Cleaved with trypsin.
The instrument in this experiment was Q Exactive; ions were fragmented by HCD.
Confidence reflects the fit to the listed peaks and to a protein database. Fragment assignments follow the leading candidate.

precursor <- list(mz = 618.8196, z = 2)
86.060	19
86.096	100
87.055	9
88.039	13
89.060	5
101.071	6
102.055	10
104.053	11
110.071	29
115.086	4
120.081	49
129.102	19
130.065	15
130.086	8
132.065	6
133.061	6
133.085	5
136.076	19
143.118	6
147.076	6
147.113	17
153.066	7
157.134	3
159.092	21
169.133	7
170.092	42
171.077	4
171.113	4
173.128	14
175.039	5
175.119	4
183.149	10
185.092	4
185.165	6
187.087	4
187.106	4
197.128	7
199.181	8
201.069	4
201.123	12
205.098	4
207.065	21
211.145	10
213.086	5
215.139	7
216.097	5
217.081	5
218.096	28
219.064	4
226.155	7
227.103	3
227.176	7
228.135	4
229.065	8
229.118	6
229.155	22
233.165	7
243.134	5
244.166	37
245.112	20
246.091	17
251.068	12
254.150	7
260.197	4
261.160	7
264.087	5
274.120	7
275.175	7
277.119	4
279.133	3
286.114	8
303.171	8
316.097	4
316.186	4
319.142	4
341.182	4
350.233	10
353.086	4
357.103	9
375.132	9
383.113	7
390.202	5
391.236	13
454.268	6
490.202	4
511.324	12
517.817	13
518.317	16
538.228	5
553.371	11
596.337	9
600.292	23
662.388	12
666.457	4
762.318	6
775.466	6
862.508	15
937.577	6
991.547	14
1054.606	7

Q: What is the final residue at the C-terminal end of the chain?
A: Lysine, i.e. K.

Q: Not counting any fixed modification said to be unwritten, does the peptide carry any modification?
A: Negative.

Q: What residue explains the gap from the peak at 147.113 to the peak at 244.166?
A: Gap of 97.053 observed, consistent with residue mass 97.053 for proline (P).

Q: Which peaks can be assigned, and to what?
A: immonium L/I 86.096, a1 87.055, immonium E 102.055, immonium M 104.053, immonium F 120.081, y1-H2O 129.102, y1-NH3 130.086, y1 147.113, a2 218.096, y2-H2O 226.155, b2-NH3 229.065, y2 244.166, b2 246.091, b3 375.132, y3 391.236, y6 662.388, y7 775.466, y8 862.508, y9 991.547

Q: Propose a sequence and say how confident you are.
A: NMESLGTLFPK
Posterior probability: 99%